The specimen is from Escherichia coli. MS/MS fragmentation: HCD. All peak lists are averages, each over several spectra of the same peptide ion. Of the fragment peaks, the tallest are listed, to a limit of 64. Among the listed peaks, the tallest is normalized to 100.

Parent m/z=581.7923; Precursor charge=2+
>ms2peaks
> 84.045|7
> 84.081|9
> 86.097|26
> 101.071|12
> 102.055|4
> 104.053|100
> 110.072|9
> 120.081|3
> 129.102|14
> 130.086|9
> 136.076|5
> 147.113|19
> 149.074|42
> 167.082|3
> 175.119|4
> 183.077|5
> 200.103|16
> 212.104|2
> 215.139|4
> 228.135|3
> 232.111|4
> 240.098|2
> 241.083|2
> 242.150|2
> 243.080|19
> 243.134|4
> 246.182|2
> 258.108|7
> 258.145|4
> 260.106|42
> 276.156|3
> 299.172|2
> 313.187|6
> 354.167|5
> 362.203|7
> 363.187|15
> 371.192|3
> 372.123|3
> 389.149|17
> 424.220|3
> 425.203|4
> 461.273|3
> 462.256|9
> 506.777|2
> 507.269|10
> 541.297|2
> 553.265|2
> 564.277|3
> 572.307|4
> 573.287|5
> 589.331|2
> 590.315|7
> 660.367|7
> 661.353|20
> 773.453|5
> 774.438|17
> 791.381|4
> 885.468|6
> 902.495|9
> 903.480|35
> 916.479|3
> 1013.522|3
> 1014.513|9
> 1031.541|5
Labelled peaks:
y1 +K: 147.113
y2 +Q[Deamidated]: 276.156
y3 +S: 363.187
y4 +V: 462.256
y5 +Q: 590.315
y6 +A: 661.353
y7 +L: 774.438
y8 +E: 903.480
y9 +Q: 1031.541
b2 +MQ: 260.106
b3 +E: 389.149
y1-H2O: 129.102
y1-NH3: 130.086
y2-H2O: 258.145
y5-H2O: 572.307
y8-H2O: 885.468
y9-H2O: 1013.522
y9-NH3: 1014.513
y9-H2O²⁺: 507.269
b2-NH3: 243.080
b3-NH3: 372.123
a2: 232.111
internal AQ: 200.103
internal EL-CO: 215.139
internal QV: 228.135
internal QE-H2O: 240.098
internal EL: 243.134
internal QE: 258.108
internal AQV: 299.172
internal LAQ: 313.187
internal QEL: 371.192
E-H2O immonium: 84.045
K-NH3 immonium: 84.081
L/I immonium: 86.097
Q immonium: 101.071
E immonium: 102.055
M immonium: 104.053
Leading candidate: MQELAQVSQ[Deamidated]K
Posterior probability: 0.95
Mods: deamidation on Q9
Calculated mass: 1161.5700 Da
Matched intensity: 77%
From protein: Chaperone protein DnaK (dnaK, P0A6Y8)
Residues: 588-597
Protein's organism: Escherichia coli